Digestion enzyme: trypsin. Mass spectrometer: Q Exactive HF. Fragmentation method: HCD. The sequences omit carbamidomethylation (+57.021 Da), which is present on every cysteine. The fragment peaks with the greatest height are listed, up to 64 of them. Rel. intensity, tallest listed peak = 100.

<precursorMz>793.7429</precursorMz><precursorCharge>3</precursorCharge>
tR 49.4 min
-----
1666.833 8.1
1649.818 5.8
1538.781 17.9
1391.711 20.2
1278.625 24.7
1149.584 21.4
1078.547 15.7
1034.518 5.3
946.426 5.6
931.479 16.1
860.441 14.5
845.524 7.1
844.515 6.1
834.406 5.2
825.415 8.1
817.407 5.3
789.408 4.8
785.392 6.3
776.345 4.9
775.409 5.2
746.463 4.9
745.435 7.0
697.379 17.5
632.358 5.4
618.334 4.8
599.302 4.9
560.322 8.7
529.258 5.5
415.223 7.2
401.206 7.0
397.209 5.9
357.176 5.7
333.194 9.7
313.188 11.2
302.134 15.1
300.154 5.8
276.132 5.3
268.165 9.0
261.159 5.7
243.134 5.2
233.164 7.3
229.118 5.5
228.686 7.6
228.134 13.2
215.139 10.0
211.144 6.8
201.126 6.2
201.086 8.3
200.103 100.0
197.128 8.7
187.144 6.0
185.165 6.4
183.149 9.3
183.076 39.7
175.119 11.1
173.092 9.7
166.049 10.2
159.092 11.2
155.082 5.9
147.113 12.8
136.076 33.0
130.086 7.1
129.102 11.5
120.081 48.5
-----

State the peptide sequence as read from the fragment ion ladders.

Precursor m/z 793.7429 at 3+ works out to 2378.207 Da neutral mass.

y series, read from the C-terminus, beginning at water plus a proton (19.018):
y1 147.113: +128.095 = K
y2 333.194: +186.081 = W
y4 560.322: +227.128 = a gap that fits A + R, or L/I + N, or Q + V (order open)
y5 697.379: +137.057 = H
y6 860.441: +163.062 = Y
y7 931.479: +71.038 = A
y8 1078.547: +147.068 = F
y9 1149.584: +71.037 = A
y10 1278.625: +129.041 = E
y11 1391.711: +113.086 = L/I
y12 1538.781: +147.070 = F
y13 1666.833: +128.052 = Q
The last y ion falls 712.38 short of MH+, which corresponds to a gap, left open

b fragments, read from the N-terminus, starting with one proton (1.007):
b2 200.103: +199.096 = a gap that fits A + Q (order open)
b3 313.188: +113.085 = L/I

Given the precursor mass, the b ion at 313.188 and the y ion at 1666.833 break bonds that are 400.20 apart: a gap, left open

Sequence with mass gaps: (199.096 Da)L(400.20 Da)QFLEAFAYH(227.128 Da)WK. Read L as L or I.

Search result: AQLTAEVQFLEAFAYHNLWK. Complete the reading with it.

199.096 Da is AQ, whose residues add up to 199.096.
400.20 Da is TAEV, whose residues add up to 400.196.
227.128 Da is NL, whose residues add up to 227.127.
The whole peptide comes to 2378.206 Da, against 2378.207 measured.

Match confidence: 99%
Fragment assignments:
147.113	y1
333.194	y2
560.322	y4
697.379	y5
860.441	y6
931.479	y7
1078.547	y8
1149.584	y9
1278.625	y10
1391.711	y11
1538.781	y12
1666.833	y13
200.103	b2
313.188	b3
129.102	y1-H2O
130.086	y1-NH3
1649.818	y13-NH3
825.415	y13-NH3++
183.076	b2-NH3
397.209	b4-NH3
155.082	internal TA-H2O
173.092	internal TA
187.144	internal LT-CO
197.128	internal LT-H2O
201.086	internal AE
201.126	internal EV-CO
215.139	internal LT
228.134	internal VQ
229.118	internal EV
233.164	internal FL-CO
243.134	internal LE
261.159	internal FL
276.132	internal QF
300.154	internal AEV
302.134	internal TAE
357.176	internal EVQ
401.206	internal TAEV
120.081	immonium F
136.076	immonium Y
159.092	immonium W